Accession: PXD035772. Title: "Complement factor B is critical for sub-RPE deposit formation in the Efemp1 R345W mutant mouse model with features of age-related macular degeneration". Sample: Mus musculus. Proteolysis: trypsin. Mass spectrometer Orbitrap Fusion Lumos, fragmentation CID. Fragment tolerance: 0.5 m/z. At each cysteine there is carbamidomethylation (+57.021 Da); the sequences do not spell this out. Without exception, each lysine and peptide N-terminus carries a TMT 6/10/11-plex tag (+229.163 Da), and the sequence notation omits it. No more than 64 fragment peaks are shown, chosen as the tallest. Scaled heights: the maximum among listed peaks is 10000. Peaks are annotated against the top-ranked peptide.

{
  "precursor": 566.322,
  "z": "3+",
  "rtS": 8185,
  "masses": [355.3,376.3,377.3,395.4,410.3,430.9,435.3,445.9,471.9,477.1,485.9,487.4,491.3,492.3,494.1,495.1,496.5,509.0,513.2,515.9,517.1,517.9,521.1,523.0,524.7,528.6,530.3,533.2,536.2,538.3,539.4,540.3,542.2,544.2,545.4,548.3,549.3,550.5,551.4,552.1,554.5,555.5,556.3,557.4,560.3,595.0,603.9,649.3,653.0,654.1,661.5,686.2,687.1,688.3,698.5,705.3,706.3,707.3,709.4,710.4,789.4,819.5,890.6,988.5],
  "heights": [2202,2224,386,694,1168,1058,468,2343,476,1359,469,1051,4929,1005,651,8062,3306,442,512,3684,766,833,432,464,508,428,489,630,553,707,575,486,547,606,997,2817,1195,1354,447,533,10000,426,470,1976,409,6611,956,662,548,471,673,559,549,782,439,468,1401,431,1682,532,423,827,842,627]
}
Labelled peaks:
b10-H2O 2+ 595.0
y2 491.3
b8-H2O 2+ 515.9
y8 2+ or b7 2+ 496.5
b6 2+ 445.9
y1 376.3
y5 or b4 706.3
b5 2+ 410.3
y7-H2O 2+ 430.9
b7-H2O 2+ or y8-H2O 2+ 487.4
y2 13C 492.3
y3-NH3 545.4
b10 2+ 603.9
b6 890.6
b5 819.5
y4 649.3
y6-H2O 789.4
y1 13C 377.3
Likeliest peptide: SEFILATGSADK, 99%
Monoisotopic mass: 1695.9449 Da
Matched intensity: 40%
Bonds covered: 5 of 11
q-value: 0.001
Observed mass: 1695.944 Da
Peptide ends: one end was not made by the enzyme
Stretches of unproven order: S1-L5, T7-G8, S9-A10